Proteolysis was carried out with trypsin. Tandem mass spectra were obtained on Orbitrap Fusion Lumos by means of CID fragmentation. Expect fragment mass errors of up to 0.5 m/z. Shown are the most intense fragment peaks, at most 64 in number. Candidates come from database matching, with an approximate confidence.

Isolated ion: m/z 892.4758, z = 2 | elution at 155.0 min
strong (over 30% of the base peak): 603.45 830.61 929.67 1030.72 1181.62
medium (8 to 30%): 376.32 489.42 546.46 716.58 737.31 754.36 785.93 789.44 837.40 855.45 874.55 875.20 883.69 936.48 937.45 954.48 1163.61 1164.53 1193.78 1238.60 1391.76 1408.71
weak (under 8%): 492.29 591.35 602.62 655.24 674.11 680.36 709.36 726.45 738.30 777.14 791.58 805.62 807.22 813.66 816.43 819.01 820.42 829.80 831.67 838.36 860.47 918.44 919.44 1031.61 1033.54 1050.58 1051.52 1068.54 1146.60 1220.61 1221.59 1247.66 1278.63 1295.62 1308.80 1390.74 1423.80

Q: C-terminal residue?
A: Residue: lysine (K).

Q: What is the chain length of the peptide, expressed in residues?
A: Residue count: 14.

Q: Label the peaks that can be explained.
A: y1 = 376.32, y2 = 489.42, y3 = 546.46, y4 = 603.45, y5 = 716.58, y6 = 830.61, y7 = 929.67, y8 = 1030.72, y9 = 1193.78, y10 = 1308.80, y11 = 1423.80, y12++ = 785.93, b5 = 591.35, b6 = 754.36, b7 = 855.45, b8 = 954.48, b9 = 1068.54, b10 = 1181.62, b11 = 1238.60, b12 = 1295.62, b13 = 1408.71, y6-NH3 = 813.66, b6-NH3 = 737.31, b7-H2O = 837.40, b8-H2O = 936.48, b9-H2O = 1050.58, b9-NH3 = 1051.52, b10-H2O = 1163.61, b10-NH3 = 1164.53, b11-H2O = 1220.61, b11-NH3 = 1221.59, b12-NH3 = 1278.63, b13-H2O = 1390.74, b13-NH3 = 1391.76, a6 = 726.45, prec-H2O++ = 883.69, b6-NH3 13C = 738.30, y6 13C = 831.67, y8 13C = 1031.61

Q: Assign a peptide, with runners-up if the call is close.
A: VNFDDYTVNLGGLK[+229.1629]
Confidence in the match: almost certain, 99%

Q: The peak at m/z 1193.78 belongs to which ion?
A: That's y9 at m/z 1193.78, in other words the last 9 residues (YTVNLGGLK), charge 1+.

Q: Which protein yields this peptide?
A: Glutamine--fructose-6-phosphate aminotransferase [isomerizing] 1 (GFPT1, Q06210), residues 362 to 375.

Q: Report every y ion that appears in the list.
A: y1, y2, y3, y4, y5, y6, y7, y8, y9, y10, y11 and y12.

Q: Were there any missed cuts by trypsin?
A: Count: 0.